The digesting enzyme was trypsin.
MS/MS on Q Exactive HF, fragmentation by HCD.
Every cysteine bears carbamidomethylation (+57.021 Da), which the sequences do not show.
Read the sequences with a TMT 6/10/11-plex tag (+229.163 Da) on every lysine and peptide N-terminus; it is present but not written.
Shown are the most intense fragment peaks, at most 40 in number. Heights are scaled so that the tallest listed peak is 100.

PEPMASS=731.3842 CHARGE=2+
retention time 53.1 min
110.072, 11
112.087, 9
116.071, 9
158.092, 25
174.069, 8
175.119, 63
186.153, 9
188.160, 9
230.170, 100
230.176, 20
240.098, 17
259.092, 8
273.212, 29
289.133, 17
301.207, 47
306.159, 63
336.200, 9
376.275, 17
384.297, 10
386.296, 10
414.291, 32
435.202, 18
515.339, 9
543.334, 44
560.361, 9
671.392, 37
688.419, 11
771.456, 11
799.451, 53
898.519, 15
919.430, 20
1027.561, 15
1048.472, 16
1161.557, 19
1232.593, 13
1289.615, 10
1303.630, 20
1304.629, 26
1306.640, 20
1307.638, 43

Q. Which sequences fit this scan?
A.
1) ALEQQVEEMR [0.99]

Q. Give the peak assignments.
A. {"y1": 175.12, "y2": 306.16, "y3": 435.20, "y7": 919.43, "y8": 1048.47, "y9": 1161.56, "b1": 301.21, "b2": 414.29, "b3": 543.33, "b4": 671.39, "b5": 799.45, "b6": 898.52, "b7": 1027.56, "y1-NH3": 158.09, "y2-NH3": 289.13, "a1": 273.21, "a2": 386.30, "a3": 515.34, "a5": 771.46, "internal-EE": 259.09, "Imm-R-NH3": 112.09, "whole tag": 230.17}

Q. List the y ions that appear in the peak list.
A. y1, y2, y3, y7, y8 and y9.

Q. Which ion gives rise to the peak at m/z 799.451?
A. It is b5 at m/z 799.451: the first 5 residues (ALEQQ), charge 1+.